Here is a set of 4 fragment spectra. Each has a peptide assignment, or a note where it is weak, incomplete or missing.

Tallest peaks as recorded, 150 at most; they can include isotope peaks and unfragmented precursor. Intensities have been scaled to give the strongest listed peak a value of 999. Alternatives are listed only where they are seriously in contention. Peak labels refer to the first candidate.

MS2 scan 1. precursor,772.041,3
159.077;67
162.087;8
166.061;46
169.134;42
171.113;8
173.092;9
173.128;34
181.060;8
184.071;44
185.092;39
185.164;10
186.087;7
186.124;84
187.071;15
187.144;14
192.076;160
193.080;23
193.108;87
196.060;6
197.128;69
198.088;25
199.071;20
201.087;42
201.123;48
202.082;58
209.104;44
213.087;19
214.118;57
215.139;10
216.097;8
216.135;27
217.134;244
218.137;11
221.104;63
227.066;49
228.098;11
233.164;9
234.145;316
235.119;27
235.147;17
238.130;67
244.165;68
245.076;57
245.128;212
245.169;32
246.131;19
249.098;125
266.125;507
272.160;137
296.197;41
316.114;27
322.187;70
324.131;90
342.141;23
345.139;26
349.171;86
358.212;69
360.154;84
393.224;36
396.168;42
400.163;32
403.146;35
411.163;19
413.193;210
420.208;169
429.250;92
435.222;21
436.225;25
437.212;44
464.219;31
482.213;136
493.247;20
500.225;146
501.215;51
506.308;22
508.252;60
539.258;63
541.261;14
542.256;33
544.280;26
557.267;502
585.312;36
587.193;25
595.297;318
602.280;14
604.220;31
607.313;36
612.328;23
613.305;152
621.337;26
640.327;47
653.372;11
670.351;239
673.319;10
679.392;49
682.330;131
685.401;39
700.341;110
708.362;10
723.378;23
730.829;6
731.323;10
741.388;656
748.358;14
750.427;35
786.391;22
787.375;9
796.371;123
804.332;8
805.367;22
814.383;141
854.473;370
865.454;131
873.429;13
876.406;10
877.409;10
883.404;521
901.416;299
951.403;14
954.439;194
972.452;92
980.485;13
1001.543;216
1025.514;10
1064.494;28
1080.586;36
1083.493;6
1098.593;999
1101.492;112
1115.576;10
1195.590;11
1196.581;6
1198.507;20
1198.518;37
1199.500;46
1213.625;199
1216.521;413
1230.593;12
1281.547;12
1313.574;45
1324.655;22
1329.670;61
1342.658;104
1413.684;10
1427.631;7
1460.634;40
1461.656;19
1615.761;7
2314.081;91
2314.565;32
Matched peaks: 234.145 = y(2) +SK; 349.171 = y(3) +D; 420.208 = y(4) +A; 557.267 = y(5) +H; 670.351 = y(6) +I; 741.388 = y(7) +A; 854.473 = y(8) +I; 1001.543 = y(9) +F; 1098.593 = y(10) +P; 1213.625 = y(11) +D; 607.313 = y(11)²⁺; 1342.658 = y(12) +E; 266.125 = b(2) +[Carbamidomethyl]-AH; 413.193 = b(3) +F; 500.225 = b(4) +S; 613.305 = b(5) +I; 700.341 = b(6) +S; 814.383 = b(7) +N; 901.416 = b(8) +S; 972.452 = b(9) +A; 1101.492 = b(10) +E; 1216.521 = b(11) +D; 1313.574 = b(12) +P; 1460.634 = b(13) +F; 730.829 = b(13)²⁺; 787.375 = b(14)²⁺ +I; 216.135 = y(2)-H2O; 539.258 = y(5)-H2O; 723.378 = y(7)-H2O; 1080.586 = y(10)-H2O; 1324.655 = y(12)-H2O; 482.213 = b(4)-H2O; 595.297 = b(5)-H2O; 682.330 = b(6)-H2O; 796.371 = b(7)-H2O; 883.404 = b(8)-H2O; 954.439 = b(9)-H2O; 1083.493 = b(10)-H2O; 1198.518 = b(11)-H2O; 1199.500 = b(11)-NH3; 238.130 = a(2); 585.312 = a(5); 786.391 = a(7); 159.077 = internal SA; 173.092 = internal AE-CO; 173.128 = internal SI-CO; 184.071 = internal SN-H2O; 185.092 = internal DP-CO; 187.071 = internal AD; 201.087 = internal AE; 201.123 = internal SI; 202.082 = internal SN; 209.104 = internal HA; 213.087 = internal DP; 217.134 = internal PF-CO; 227.066 = internal ED-H2O; 245.076 = internal ED; 245.128 = internal PF; 316.114 = internal AED; 322.187 = internal AIH; 324.131 = internal HAD; 358.212 = internal PFI; 360.154 = internal DPF; 393.224 = internal AIHA; 403.146 = internal SAED; 411.163 = internal HADS; 429.250 = internal PFIA; 435.222 = internal FSIS; 437.212 = internal IHAD; 679.392 = internal PFIAIH; 218.137 = internal PF-CO isotope; 235.147 = y(2) isotope; 246.131 = internal PF isotope
Likeliest peptide: [Carbamidomethyl]-AHFSISNSAEDPFIAIHADSK
Assignment confidence: leaning

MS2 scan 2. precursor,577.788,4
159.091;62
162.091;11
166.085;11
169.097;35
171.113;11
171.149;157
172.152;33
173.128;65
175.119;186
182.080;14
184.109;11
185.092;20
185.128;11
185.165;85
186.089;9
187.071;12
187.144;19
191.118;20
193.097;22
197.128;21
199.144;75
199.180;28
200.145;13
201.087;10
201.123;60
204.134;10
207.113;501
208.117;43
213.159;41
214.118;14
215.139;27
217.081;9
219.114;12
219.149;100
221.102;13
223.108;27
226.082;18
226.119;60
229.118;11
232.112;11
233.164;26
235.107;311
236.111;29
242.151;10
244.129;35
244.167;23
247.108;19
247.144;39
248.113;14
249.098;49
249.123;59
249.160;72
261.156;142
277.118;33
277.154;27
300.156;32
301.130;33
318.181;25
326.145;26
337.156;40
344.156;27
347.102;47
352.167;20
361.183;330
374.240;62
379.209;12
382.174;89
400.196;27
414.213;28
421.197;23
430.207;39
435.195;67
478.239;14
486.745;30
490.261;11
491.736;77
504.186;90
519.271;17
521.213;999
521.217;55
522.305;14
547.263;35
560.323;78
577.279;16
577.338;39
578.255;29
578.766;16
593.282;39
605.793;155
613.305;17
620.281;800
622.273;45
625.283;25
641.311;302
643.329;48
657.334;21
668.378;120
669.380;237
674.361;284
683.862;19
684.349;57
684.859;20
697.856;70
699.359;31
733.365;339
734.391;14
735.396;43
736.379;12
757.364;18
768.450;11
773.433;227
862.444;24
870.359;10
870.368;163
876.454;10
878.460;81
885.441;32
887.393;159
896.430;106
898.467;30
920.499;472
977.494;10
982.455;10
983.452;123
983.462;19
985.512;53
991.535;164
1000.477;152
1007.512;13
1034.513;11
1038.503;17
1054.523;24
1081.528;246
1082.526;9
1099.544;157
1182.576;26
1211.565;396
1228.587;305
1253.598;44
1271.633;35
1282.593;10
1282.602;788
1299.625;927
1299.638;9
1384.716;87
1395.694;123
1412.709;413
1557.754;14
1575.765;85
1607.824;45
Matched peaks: 175.119 = y(1) +R; 361.183 = y(3) +GE; 521.213 = y(4) +C[Carbamidomethyl]; 620.281 = y(5) +V; 733.365 = y(6) +L; 896.430 = y(7) +Y; 379.209 = b(3) +QHL; 887.393 = b(7); 1000.477 = b(8) +L; 1099.544 = b(9) +V; 1228.587 = b(10) +E; 1299.625 = b(11) +A; 1412.709 = b(12) +L; 1575.765 = b(13) +Y; 344.156 = y(3)-NH3; 504.186 = y(4)-NH3; 876.454 = y(15)-H2O²⁺; 249.098 = b(2)-NH3; 870.368 = b(7)-NH3; 435.195 = b(7)-H2O²⁺; 983.452 = b(8)-NH3; 491.736 = b(8)-H2O²⁺; 1081.528 = b(9)-H2O; 1211.565 = b(10)-NH3; 605.793 = b(10)-H2O²⁺; 1282.602 = b(11)-NH3; 641.311 = b(11)-H2O²⁺; 1395.694 = b(12)-NH3; 697.856 = b(12)-H2O²⁺; 1557.754 = b(13)-H2O; 1271.633 = a(11); 1384.716 = a(12); 185.128 = internal AL; 185.165 = internal LV-CO; 187.071 = internal GE; 201.087 = internal EA; 201.123 = internal VE-CO; 213.159 = internal LV; 229.118 = internal VE; 249.160 = internal LY-CO; 277.154 = internal LY; 300.156 = internal VEA; 347.102 = internal C[Carbamidomethyl]GE; 1082.526 = b(9)-H2O isotope
Likeliest peptide: QHLC[Carbamidomethyl]GPH[Carbamidomethyl]LVEALYLVC[Carbamidomethyl]GER
Assignment confidence: tentative
Could also be: [Carbamidomethyl]-QHLC[Carbamidomethyl]GPHLVEALYLVC[Carbamidomethyl]GER (doubtful)
The peaks do not settle the modification site.

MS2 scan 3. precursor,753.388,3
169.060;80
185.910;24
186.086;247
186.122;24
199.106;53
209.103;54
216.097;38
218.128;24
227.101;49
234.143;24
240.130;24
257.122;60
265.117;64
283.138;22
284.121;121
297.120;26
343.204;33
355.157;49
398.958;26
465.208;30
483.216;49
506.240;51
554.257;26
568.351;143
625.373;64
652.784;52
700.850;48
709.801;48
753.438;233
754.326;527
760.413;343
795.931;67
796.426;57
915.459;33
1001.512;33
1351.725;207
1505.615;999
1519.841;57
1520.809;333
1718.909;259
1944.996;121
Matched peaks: 343.204 = y(3) +PAR; 625.373 = y(5) +PK[Carbamidomethyl]; 1351.725 = y(11); 760.413 = y(13)²⁺ +PA; 795.931 = y(14)²⁺ +A; 1718.909 = y(16) +GA; 1944.996 = y(18) +PE; 1001.512 = y(19)²⁺ +G; 186.086 = b(2) +GQ; 257.122 = b(3) +A; 915.459 = y(17)-H2O²⁺; 169.060 = b(2)-NH3; 297.120 = b(4)-NH3; 240.130 = internal AAP; 284.121 = internal GPE; 355.157 = internal AGPE; 796.426 = y(14)²⁺ isotope
Likeliest peptide: GQAGPEGAAPAPEEDKKPK[Carbamidomethyl]PAR
Assignment confidence: doubtful
Could also be: GQAGPEGAAPAPEEDK[Carbamidomethyl]KPKPAR (doubtful); GQAGPEGAAPAPEEDKK[Carbamidomethyl]PKPAR (doubtful); GQAGPEGAAPAPEED[Carbamidomethyl]KKPKPAR (doubtful)
The peaks do not settle the modification site.

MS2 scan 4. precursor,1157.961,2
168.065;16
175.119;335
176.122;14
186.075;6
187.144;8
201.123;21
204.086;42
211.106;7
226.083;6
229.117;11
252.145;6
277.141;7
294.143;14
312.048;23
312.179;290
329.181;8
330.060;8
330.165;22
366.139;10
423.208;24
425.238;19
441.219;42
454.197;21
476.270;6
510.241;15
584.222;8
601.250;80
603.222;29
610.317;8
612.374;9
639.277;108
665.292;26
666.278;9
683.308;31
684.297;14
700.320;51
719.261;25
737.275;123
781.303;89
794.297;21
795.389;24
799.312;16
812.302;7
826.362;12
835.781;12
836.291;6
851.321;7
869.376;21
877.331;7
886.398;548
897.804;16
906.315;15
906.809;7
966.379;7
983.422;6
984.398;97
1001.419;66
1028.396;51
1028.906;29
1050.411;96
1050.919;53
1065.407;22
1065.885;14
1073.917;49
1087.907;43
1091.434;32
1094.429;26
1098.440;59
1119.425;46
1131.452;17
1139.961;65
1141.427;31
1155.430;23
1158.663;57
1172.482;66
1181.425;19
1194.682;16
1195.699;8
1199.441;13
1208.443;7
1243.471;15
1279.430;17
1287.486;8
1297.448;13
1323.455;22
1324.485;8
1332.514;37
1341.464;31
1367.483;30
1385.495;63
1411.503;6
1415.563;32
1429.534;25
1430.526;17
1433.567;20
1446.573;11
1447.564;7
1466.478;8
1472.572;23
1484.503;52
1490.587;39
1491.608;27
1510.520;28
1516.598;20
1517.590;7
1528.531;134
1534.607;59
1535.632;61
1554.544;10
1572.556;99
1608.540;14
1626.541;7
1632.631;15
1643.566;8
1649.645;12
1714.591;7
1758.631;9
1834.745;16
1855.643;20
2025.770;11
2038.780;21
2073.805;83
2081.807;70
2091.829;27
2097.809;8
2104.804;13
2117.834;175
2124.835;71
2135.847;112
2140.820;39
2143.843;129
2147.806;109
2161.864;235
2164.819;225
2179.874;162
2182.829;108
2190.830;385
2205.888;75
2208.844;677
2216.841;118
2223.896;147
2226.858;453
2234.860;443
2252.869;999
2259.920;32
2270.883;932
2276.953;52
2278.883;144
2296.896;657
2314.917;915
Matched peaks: 175.119 = y(1) +R; 312.179 = y(2) +H; 441.219 = y(3) +E; 601.250 = y(4) +C[Carbamidomethyl]; 700.320 = y(5) +V; 886.398 = y(6) +W; 1001.419 = y(7) +D; 1172.482 = y(9) +GN; 1332.514 = y(10) +C[Carbamidomethyl]; 1433.567 = y(11) +T; 1534.607 = y(12) +T; 1649.645 = y(13) +D; 1834.745 = y(15) +NA; 666.278 = b(6); 781.303 = b(7) +D; 1429.534 = b(13); 2140.820 = b(18); 423.208 = y(3)-H2O; 584.222 = y(4)-NH3; 869.376 = y(6)-NH3; 983.422 = y(7)-H2O; 984.398 = y(7)-NH3; 1098.440 = y(8)-NH3; 1415.563 = y(11)-H2O; 1516.598 = y(12)-H2O; 1632.631 = y(13)-NH3; 966.379 = b(9)-NH3; 1297.448 = b(12)-NH3; 1411.503 = b(13)-H2O; 2314.917 = p; 176.122 = y(1) isotope; 1430.526 = b(13) isotope; 1517.590 = y(12)-H2O isotope
Likeliest peptide: EVTINADTTC[Carbamidomethyl]GNDWVC[Carbamidomethyl]EHR, carrying a calcium ion in place of two protons (+37.947 Da) at an undetermined site
Assignment confidence: fairly confident

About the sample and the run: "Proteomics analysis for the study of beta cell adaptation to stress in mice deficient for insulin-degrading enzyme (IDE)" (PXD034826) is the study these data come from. The specimen is from Mus musculus. The protein sample was treated with trypsin for digestion. The instrument used was timsTOF. Fragment m/z values are singly charged equivalents where a charge could be assigned, and as recorded otherwise.